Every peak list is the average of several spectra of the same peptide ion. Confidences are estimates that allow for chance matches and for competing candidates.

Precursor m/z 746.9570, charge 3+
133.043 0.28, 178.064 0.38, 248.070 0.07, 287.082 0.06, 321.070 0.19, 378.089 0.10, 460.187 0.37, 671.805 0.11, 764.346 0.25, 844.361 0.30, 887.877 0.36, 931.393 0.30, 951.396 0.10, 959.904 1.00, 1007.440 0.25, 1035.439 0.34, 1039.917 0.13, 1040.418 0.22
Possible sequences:
* C(cam)C(cam)GSSC(cam)GQSSSC(cam)APVYC(cam)RR, probability 90%
PTMs: carbamidomethylation on C1, carbamidomethylation on C2, carbamidomethylation on C6, carbamidomethylation on C12 and carbamidomethylation on C17; Calculated monoisotopic mass: 2237.8493 Da; Bonds covered: 7 of 18; Species: Homo sapiens
What each peak is:
133.043 a1
248.070 internal SC(cam)
321.070 b2
378.089 b3
671.805 y11++
764.346 y13++
844.361 y14++
887.877 y15++
931.393 y16++
951.396 y17-NH3++
959.904 y17++
1039.917 y18++
1040.418 y18++ iso1

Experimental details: The sample was taken from Homo sapiens. Peptides were fragmented with HCD.